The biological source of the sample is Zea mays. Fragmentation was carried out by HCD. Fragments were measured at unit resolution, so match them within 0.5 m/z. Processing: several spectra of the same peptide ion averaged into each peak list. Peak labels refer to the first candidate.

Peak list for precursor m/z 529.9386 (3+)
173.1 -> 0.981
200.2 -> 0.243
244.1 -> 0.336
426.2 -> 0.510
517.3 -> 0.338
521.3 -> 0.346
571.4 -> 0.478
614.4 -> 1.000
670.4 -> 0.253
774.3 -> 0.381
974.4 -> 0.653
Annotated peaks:
614.4,y6
774.3,b7
974.4,b9 +EA
200.2,b2-NH3 or y6-NH3^3
Sequence: SEHAADYEAIIAAVK (prob. 60%)